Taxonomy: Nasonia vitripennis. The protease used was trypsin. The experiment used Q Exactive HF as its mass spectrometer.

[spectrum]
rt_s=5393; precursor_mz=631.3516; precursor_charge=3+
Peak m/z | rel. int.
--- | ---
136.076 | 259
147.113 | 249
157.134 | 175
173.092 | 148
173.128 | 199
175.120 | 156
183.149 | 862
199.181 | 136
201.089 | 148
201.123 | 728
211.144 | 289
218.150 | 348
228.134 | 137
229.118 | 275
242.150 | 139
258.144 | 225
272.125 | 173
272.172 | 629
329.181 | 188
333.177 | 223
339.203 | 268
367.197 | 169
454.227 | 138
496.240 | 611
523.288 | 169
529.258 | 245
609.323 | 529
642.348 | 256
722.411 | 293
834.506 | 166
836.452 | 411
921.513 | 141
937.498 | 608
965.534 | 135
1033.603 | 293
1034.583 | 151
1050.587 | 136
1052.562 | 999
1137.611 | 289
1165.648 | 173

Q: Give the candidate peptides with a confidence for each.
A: EAAISGILSLTNLIYDAK [99%]

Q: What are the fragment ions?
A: 136.076 -> immonium Y | 147.113 -> y1 | 173.092 -> a2 | 201.089 -> b2 | 201.123 -> y2-NH3 | 218.150 -> y2 | 228.134 -> int NL | 258.144 -> int ISG | 272.125 -> b3 | 329.181 -> int LTN | 333.177 -> y3 | 367.197 -> b4-H2O | 454.227 -> b5-H2O | 496.240 -> y4 | 529.258 -> b6 | 609.323 -> y5 | 642.348 -> b7 | 722.411 -> y6 | 836.452 -> y7 | 937.498 -> y8 | 1050.587 -> y9 | 1137.611 -> y10

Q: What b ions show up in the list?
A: b2, b3, b6 and b7.

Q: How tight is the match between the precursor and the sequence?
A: Theoretical m/z 631.3507; mass error +1.4 ppm.